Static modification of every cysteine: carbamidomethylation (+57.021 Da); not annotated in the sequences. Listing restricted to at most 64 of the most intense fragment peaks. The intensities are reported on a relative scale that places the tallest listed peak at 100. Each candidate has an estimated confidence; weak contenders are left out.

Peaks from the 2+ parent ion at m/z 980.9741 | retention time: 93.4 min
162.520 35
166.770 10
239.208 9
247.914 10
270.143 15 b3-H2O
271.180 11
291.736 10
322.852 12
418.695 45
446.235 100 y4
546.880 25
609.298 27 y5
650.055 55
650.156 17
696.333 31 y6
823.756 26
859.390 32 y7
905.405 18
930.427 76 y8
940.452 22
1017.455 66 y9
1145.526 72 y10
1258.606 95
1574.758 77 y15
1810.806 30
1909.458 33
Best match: LSSVGGAIMQSAYSYPSSR
ID confidence: fairly confident
Next best: LSSVGGAMIQSAYSYPSSR - doubtful
Two adjacent residues could be the other way round.
Mods: none
Calculated monoisotopic mass: 1959.9360 Da
Precursor error: -1.2 ppm
Explained intensity: 52%
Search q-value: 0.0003
Protein: Low molecular weight neuronal intermediate filament (neff1, A0A6P6MXY0)
Neutral mass: 1959.934 Da
Residues the ladder does not order: L1-V4, G5-M9, P16-R19

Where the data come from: This sample is of Carassius carassius origin. The sample: material: brain; extract: phosphopeptides (TiO2 enrichment). The proteins were cleaved with trypsin. Acquired on Q Exactive.